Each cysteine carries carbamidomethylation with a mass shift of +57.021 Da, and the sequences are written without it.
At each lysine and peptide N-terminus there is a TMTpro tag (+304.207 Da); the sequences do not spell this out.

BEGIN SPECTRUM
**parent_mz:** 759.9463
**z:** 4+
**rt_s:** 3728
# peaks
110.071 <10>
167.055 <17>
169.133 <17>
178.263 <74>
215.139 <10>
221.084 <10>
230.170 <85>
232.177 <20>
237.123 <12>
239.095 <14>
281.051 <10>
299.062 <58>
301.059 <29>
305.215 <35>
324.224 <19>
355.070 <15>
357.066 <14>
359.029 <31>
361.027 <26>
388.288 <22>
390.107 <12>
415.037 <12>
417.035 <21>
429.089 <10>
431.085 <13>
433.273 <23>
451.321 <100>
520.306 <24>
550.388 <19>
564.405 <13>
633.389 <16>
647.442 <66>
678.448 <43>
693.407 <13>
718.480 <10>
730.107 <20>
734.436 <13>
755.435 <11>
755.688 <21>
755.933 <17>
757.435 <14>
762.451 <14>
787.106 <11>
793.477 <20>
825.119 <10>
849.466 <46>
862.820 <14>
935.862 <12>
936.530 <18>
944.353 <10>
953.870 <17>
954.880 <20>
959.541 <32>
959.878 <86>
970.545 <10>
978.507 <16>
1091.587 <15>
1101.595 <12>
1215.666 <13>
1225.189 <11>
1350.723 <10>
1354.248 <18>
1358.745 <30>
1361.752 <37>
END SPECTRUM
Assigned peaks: 451.321 = y1, 564.405 = y2, 678.448 = y3, 793.477 = y4, 693.407 = y6^2, 757.435 = y7^2, 730.107 = y10^3, 433.273 = b1, 520.306 = b2, 633.389 = b3, 734.436 = b4, 849.466 = b5, 978.507 = b6, 1091.587 = b7, 762.451 = b8^2, 787.106 = b12^3, 825.119 = b13^3, 862.820 = b14^3, 755.435 = parent-H2O^4, 755.688 = parent-NH3^4, 305.215 = intact tag, 755.933 = parent-NH3^4 M+1
Best hit: QSITDELKQCKDNLK
Confidence: very high
PTMs: only the fixed ones | Elemental formula: C107[13C]28H230N26[15N]8O40S | Calculated monoisotopic mass: 3035.7431 Da | Precursor mass error: +4.3 ppm | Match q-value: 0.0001 | From protein: Sarcolemmal membrane-associated protein (Slmap, Q3URD3) | Protein positions: 793-807 | Taxon: Mus musculus | Observed mass: 3035.756 Da | Order not fixed by the main ion series: C10-K11

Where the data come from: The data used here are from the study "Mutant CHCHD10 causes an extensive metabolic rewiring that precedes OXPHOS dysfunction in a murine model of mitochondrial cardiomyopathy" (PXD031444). Sampled organism(s): Mus musculus. Experimental condition: material: heart. Digestion was done with trypsin. Acquired on Orbitrap Fusion Lumos with HCD.